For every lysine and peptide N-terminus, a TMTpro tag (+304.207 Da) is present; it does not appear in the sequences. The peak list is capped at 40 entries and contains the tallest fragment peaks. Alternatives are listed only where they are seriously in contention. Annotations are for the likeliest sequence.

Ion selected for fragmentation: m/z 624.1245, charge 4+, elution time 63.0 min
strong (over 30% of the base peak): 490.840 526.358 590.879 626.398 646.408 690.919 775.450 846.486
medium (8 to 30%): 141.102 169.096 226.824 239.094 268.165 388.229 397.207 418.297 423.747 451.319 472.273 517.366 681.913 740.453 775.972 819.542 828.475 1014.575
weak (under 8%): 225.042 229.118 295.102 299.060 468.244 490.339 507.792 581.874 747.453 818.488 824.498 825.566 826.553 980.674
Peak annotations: y1 at 451.319 | y3 at 980.674 | y3 2+ at 490.840 | y4 2+ at 526.358 | y5 2+ at 590.879 | y6 2+ at 626.398 | y7 2+ at 690.919 | y8 2+ at 740.453 | y9 2+ at 775.972 | y10 2+ at 824.498 | b1 at 418.297 | b2 at 517.366 | b3 at 646.408 | b4 at 775.450 | b5 at 846.486 | b7 at 1014.575 | y5-H2O 2+ at 581.874 | y7-H2O 2+ at 681.913 | b5-H2O at 828.475 | a4 at 747.453 | a5 at 818.488 | AP-CO internal at 141.102 | AP internal at 169.096 | VE internal at 229.118 | PAV internal at 268.165 | PAVE internal at 397.207 | PAVEA internal at 468.244
ID: LVEEAPAVEAEAPKK
Confidence in the match: almost certain
Could also be: n/a
PTMs: only the fixed ones
Formula: C94[13C]21H192N20[15N]6O33
Share of listed intensity explained: 85%
Bond coverage: 13 of 14
Protein: Uncharacterized protein (Bd0952, Q6MPA7)
Location: 110-124
Precursor neutral mass: 2492.469 Da

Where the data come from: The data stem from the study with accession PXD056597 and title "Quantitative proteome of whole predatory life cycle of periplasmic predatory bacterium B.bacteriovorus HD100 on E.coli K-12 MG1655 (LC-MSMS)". Sample source (organism): Bdellovibrio bacteriovorus HD100. Conditions of this sample: strain: HD100 and K-12 MG1655; material: cell pellet; genotype: wild type; medium: Ca/HEPES buffer. Protein cleavage by trypsin. Which instrument? Orbitrap Fusion Lumos.